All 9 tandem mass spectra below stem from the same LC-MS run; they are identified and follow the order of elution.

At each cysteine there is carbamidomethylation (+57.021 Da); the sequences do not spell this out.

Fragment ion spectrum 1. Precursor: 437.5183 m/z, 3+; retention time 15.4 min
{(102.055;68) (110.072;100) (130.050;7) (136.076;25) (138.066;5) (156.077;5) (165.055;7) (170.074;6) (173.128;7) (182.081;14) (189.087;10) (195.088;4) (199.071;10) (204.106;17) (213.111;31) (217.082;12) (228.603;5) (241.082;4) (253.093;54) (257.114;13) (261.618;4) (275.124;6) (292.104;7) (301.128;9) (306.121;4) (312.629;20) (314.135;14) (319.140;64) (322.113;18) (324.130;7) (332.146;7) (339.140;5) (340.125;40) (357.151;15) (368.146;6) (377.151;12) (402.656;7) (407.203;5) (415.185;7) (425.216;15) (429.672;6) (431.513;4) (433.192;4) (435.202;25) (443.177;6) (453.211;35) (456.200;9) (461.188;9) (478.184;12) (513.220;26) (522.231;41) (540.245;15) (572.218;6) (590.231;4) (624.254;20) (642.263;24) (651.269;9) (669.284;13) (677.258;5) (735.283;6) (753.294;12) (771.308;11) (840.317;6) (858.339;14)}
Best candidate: HDSISEEGHHY (99%)
Theoretical neutral mass: 1309.5323 Da
Taxon: Homo sapiens
Annotated peaks: 102.06 (Imm-E) | 110.07 (Imm-H) | 136.08 (Imm-Y) | 182.08 (y1) | 189.09 (int SE-CO) | 195.09 (int GH) | 199.07 (int SE-H2O) | 217.08 (int SE) | 228.60 (y3++) | 253.09 (b2) | 257.11 (y4++) | 261.62 (b5-H2O++) | 275.12 (int HH) | 301.13 (y2-H2O) | 306.12 (int EGH-H2O) | 312.63 (y5-H2O++) | 319.14 (y2) | 322.11 (b3-H2O) | 324.13 (int EGH) | 332.15 (int GHH) | 340.13 (b3) | 377.15 (y6-H2O++) | 425.22 (a4) | 429.67 (y7++) | 431.51 (prec-H2O+++) | 435.20 (b4-H2O) | 453.21 (b4) | 456.20 (y3) | 461.19 (int EGHH) | 513.22 (y4) | 522.23 (b5-H2O) | 540.25 (b5) | 624.25 (y5-H2O) | 642.26 (y5) | 651.27 (b6-H2O) | 669.28 (b6) | 753.29 (y6-H2O) | 771.31 (y6) | 858.34 (y7)

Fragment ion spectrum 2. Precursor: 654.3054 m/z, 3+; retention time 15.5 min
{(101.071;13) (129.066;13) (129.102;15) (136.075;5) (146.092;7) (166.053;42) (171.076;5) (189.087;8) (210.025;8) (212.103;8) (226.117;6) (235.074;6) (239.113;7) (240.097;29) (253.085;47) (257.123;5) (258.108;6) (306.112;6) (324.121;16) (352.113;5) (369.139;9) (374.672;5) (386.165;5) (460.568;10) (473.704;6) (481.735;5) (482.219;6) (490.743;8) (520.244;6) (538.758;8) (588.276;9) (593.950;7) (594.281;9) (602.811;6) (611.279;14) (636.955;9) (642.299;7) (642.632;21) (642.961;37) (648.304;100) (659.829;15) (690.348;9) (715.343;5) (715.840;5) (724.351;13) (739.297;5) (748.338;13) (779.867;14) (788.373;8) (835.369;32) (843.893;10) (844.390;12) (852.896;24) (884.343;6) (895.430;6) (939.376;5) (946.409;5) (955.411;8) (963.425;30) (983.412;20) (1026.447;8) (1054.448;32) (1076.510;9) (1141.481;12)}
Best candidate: QQEQENKIQSHSRGEY (99%)
Theoretical neutral mass: 1959.9035 Da
Taxon: Homo sapiens
Annotated peaks: 101.07 (a1) | 136.08 (Imm-Y) | 239.11 (b2-H2O) | 240.10 (b2-NH3) | 257.12 (b2) | 258.11 (int QE) | 369.14 (b3-NH3) | 374.67 (y6++) | 386.17 (b3) | 473.70 (y8-NH3++) | 482.22 (y8++) | 490.74 (b8-H2O++) | 538.76 (y9++) | 602.81 (y10++) | 611.28 (y5) | 648.30 (prec-H2O+++) | 659.83 (y11++) | 715.34 (y12-H2O++) | 715.84 (y12-NH3++) | 724.35 (y12++) | 739.30 (b6-H2O) | 748.34 (y6) | 779.87 (y13-NH3++) | 788.37 (y13++) | 835.37 (y7) | 843.89 (y14-H2O++) | 844.39 (y14-NH3++) | 852.90 (y14++) | 946.41 (y8-NH3) | 963.43 (y8) | 1076.51 (y9)

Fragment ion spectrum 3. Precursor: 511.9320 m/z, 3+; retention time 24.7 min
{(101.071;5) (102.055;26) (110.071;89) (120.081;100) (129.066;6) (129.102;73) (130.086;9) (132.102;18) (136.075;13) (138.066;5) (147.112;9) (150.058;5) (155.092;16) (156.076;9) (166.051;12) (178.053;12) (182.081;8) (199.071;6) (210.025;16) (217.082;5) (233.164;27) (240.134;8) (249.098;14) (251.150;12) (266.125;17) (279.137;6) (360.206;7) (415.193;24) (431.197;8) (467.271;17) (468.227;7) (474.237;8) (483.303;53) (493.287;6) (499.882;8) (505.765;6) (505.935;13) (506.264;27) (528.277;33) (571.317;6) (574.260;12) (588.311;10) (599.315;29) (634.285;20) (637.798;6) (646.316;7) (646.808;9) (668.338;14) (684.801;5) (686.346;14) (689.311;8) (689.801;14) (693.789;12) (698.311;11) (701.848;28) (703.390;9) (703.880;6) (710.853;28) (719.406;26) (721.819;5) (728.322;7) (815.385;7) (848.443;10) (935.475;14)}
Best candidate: REELASESERSKL (99%)
Theoretical neutral mass: 1532.7794 Da
Taxon: Homo sapiens
Annotated peaks: 102.06 (Imm-E) | 132.10 (y1) | 360.21 (y6++) | 415.19 (b3) | 505.94 (prec-H2O+++) | 506.26 (prec-NH3+++) | 528.28 (b4) | 571.32 (a5) | 599.32 (b5) | 637.80 (b11++) | 668.34 (b6-H2O) | 686.35 (b6) | 701.85 (b12++) | 719.41 (y6) | 815.39 (b7) | 848.44 (y7) | 935.48 (y8)

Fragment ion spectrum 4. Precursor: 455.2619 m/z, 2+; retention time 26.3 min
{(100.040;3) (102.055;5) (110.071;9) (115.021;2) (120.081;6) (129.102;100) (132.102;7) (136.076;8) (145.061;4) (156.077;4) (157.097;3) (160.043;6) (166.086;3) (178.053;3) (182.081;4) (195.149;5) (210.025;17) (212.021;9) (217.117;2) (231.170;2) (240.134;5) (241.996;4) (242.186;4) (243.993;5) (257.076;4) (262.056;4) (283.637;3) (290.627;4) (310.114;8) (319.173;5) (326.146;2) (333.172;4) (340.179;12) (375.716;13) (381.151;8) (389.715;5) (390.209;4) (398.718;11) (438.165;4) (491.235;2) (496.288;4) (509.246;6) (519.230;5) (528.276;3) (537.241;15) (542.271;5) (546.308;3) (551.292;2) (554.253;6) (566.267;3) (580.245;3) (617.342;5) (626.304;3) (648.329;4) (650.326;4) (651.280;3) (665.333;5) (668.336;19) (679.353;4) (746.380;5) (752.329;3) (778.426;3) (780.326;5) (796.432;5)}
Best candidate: LKGDHAGVL (99%)
Theoretical neutral mass: 908.5080 Da
Taxon: Homo sapiens
Annotated peaks: 110.07 (Imm-H) | 132.10 (y1) | 231.17 (y2) | 242.19 (b2) | 310.11 (int GDH) | 340.18 (b7++) | 381.15 (int GDHA) | 389.72 (b8++) | 390.21 (y8-NH3++) | 398.72 (y8++) | 496.29 (y5) | 551.29 (b5) | 650.33 (y7-H2O) | 668.34 (y7) | 679.35 (b7) | 778.43 (b8) | 796.43 (y8)

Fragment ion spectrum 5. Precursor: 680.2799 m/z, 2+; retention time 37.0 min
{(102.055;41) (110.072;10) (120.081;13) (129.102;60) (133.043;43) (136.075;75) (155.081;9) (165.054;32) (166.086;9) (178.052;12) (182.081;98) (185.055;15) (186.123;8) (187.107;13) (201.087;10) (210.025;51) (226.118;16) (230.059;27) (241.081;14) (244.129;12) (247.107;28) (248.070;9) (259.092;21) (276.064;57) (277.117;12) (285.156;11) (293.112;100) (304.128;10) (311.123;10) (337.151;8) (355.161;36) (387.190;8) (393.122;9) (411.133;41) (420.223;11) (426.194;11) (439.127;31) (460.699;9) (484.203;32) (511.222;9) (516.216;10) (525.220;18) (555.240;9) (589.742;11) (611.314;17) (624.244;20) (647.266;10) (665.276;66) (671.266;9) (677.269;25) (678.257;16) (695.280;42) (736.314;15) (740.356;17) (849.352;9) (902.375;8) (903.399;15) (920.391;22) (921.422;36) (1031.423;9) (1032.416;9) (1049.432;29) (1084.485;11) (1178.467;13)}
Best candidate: CDYGKAPGAEEY (99%)
Theoretical neutral mass: 1358.5449 Da
Taxon: Homo sapiens
Annotated peaks: 102.06 (Imm-E) | 133.04 (a1) | 136.08 (Imm-Y) | 155.08 (int PG) | 182.08 (y1) | 186.12 (int GK) | 201.09 (int AE) | 226.12 (int APG) | 241.08 (int EE-H2O) | 248.07 (a2) | 259.09 (int EE) | 276.06 (b2) | 293.11 (y2-H2O) | 311.12 (y2) | 355.16 (int PGAE) | 411.13 (a3) | 420.22 (int YGKA) | 439.13 (b3) | 460.70 (b9++) | 484.20 (int PGAEE) | 516.22 (b10-H2O++) | 525.22 (b10++) | 589.74 (b11++) | 624.24 (b5) | 647.27 (y6-H2O) | 665.28 (y6) | 677.27 (b6-H2O) | 678.26 (b6-NH3) | 695.28 (b6) | 736.31 (y7) | 849.35 (b8) | 902.38 (b9-H2O) | 920.39 (b9) | 921.42 (y9) | 1031.42 (b10-H2O) | 1032.42 (b10-NH3) | 1049.43 (b10) | 1084.49 (y10) | 1178.47 (b11)

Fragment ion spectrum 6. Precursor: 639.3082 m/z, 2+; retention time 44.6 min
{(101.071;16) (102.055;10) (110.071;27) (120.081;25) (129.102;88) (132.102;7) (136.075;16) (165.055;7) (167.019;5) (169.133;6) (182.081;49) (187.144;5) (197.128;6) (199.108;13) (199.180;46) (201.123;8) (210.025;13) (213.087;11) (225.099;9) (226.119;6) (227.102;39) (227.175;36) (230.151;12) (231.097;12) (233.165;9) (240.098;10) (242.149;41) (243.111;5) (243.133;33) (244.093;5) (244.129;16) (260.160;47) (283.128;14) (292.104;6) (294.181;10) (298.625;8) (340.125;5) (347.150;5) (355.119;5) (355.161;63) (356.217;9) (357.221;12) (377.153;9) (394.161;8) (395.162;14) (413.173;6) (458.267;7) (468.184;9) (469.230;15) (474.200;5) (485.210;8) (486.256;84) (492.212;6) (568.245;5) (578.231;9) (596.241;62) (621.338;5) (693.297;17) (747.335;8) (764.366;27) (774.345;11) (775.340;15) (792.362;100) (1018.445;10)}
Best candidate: HSDQQPVPEQL (99%)
Theoretical neutral mass: 1276.6048 Da
Taxon: Homo sapiens
Annotated peaks: 101.07 (Imm-Q) | 102.06 (Imm-E) | 110.07 (Imm-H) | 132.10 (y1) | 225.10 (b2) | 242.15 (y2-H2O) | 243.13 (y2-NH3) | 260.16 (y2) | 294.18 (int PVP) | 298.63 (b5++) | 340.13 (b3) | 347.15 (b6++) | 355.16 (int PEQ) | 468.18 (b4) | 469.23 (y4-NH3) | 486.26 (y4) | 568.25 (a5) | 578.23 (b5-H2O) | 596.24 (b5) | 693.30 (b6) | 764.37 (a7) | 774.35 (b7-H2O) | 775.34 (b7-NH3) | 792.36 (b7)

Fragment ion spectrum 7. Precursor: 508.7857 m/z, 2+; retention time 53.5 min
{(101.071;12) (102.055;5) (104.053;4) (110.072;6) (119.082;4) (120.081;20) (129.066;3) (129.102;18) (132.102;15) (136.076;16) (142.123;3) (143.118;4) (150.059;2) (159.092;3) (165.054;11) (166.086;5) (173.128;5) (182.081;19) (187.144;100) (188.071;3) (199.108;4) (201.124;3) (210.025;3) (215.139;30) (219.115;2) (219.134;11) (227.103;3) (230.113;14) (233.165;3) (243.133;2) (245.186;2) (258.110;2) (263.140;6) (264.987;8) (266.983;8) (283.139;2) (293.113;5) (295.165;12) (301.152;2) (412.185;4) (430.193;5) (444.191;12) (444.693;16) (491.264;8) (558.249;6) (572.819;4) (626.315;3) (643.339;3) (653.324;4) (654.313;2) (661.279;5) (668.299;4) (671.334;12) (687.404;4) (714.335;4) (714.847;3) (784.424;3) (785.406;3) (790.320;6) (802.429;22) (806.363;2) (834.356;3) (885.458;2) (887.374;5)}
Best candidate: TINNDITLL (98%)
Theoretical neutral mass: 1015.5550 Da
Taxon: Bos taurus
Annotated peaks: 132.10 (y1) | 187.14 (a2) | 215.14 (b2) | 245.19 (y2) | 558.25 (b5) | 643.34 (a6) | 653.32 (b6-H2O) | 654.31 (b6-NH3) | 671.33 (b6) | 784.42 (y7-H2O) | 785.41 (y7-NH3) | 802.43 (y7) | 885.46 (b8)

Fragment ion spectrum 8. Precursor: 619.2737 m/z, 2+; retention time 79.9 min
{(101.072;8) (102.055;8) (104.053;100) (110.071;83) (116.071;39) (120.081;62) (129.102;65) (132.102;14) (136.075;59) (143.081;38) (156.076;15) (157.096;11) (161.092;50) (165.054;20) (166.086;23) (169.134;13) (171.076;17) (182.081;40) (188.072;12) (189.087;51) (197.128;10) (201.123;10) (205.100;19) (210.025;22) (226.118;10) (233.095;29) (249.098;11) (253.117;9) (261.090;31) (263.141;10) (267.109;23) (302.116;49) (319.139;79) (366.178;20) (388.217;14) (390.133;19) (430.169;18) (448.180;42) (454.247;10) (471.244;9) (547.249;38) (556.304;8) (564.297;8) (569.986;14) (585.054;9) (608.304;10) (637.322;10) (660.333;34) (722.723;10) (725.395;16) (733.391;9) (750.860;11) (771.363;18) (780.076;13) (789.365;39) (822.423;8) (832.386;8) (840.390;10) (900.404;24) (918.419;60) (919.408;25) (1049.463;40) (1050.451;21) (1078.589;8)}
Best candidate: STMEELVEHY (99%)
Theoretical neutral mass: 1236.5333 Da
Taxon: Homo sapiens
Annotated peaks: 102.06 (Imm-E) | 104.05 (Imm-M) | 110.07 (Imm-H) | 136.08 (Imm-Y) | 161.09 (a2) | 171.08 (b2-H2O) | 182.08 (y1) | 189.09 (b2) | 205.10 (int TM-CO) | 233.10 (int TM) | 249.10 (int EH-H2O) | 261.09 (int ME) | 267.11 (int EH) | 302.12 (b3-H2O) | 319.14 (y2) | 366.18 (int VEH) | 390.13 (int MEE) | 430.17 (y3-H2O) | 448.18 (y3) | 471.24 (int EELV) | 547.25 (y4) | 660.33 (y5) | 771.36 (y6-H2O) | 900.40 (y7-H2O) | 918.42 (y7) | 919.41 (b8) | 1049.46 (y8)

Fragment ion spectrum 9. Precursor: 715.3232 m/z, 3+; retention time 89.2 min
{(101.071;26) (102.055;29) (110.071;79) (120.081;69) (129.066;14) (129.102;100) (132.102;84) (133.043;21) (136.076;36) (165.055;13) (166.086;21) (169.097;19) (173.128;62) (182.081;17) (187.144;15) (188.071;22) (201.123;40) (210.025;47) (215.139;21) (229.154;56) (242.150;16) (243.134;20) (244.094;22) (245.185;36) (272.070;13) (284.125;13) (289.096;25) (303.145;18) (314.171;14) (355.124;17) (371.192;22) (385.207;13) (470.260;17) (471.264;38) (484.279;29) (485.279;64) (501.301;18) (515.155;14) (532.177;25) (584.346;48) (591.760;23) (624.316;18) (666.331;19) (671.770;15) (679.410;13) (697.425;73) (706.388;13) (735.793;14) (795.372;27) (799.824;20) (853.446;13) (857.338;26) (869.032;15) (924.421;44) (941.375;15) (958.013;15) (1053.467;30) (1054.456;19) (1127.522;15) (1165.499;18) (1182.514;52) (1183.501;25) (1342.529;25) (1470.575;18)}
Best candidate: LQTHWEEEECQQDVSLL (99%)
Theoretical neutral mass: 2142.9528 Da
Taxon: Homo sapiens
Annotated peaks: 101.07 (Imm-Q) | 102.06 (Imm-E) | 110.07 (Imm-H) | 132.10 (y1) | 133.04 (Imm-C(cam)) | 242.15 (b2) | 245.19 (y2) | 532.18 (int CQQD) | 591.76 (b9++) | 666.33 (b5) | 671.77 (b10++) | 735.79 (b11++) | 795.37 (b6) | 799.82 (b12++) | 857.34 (b13++) | 924.42 (b7) | 941.38 (b15-H2O++) | 1053.47 (b8) | 1165.50 (b9-NH3) | 1182.51 (b9) | 1342.53 (b10) | 1470.58 (b11)

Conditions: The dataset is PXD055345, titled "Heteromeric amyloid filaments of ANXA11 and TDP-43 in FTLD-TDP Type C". Taxon: Homo sapiens. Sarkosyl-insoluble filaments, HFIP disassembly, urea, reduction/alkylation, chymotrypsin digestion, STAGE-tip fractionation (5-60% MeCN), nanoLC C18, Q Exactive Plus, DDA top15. Conditions of this sample: material: prefrontal cortex, sarkosyl-insoluble filament extract; clinical group: FTLD-TDP type C; extract: sarkosyl-insoluble, chymotrypsin digest; fraction: 1. The digestion used chymotrypsin. The instrument in this experiment was Q Exactive Plus; ions were fragmented by HCD.